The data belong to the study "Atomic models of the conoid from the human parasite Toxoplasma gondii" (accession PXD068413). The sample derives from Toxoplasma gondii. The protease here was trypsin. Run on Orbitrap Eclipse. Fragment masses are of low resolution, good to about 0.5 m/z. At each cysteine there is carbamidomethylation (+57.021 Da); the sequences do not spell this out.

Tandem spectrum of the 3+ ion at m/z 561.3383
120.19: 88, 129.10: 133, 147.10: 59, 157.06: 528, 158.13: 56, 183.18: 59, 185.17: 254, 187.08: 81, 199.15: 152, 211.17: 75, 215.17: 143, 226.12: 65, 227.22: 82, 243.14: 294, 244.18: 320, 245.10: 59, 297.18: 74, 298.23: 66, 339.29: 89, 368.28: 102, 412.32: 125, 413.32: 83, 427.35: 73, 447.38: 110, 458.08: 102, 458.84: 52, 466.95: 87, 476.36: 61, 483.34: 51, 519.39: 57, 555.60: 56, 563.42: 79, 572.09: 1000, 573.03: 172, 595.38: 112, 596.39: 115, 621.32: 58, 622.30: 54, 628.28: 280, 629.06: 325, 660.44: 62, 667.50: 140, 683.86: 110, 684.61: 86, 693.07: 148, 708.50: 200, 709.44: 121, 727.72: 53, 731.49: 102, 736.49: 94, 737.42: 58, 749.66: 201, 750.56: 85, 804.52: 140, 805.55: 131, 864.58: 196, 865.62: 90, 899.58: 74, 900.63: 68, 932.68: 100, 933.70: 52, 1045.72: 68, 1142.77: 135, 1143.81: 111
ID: ALLELPIQHALAPAPK (confidence 0.99)
Elemental formula: C79H132N20O20; Calculated mass: 1680.9927 Da; Precursor mass error: +0.2 ppm; Share of listed intensity explained: 53%; Bond coverage: 14 of 15; Protein: Myosin head (Motor domain) domain-containing protein (TGME49_291020, S8F3J9); Observed mass: 1680.993 Da
Fragment annotation: 572.09 is y11++; 157.06 is a2+; 244.18 is y2+; 628.28 is y12++; 185.17 is b2+; 749.66 is y14++; 693.07 is y13++; 804.52 is y8+; 667.50 is y7+; 1142.77 is y11+; 129.10 is y1-H2O+; 412.32 is y4+; 596.39 is y6+; 1143.81 is y11+ M+1; 932.68 is y9+; 466.95 is y9++; 684.61 is b13++; 227.22 is y2-NH3+; 297.18 is y3-H2O+; 427.35 is b4+; 1045.72 is y10+; 226.12 is y2-H2O+; 147.10 is y1+; 555.60 is precursor-H2O+++; 933.70 is y9+ M+1; 483.34 is y5+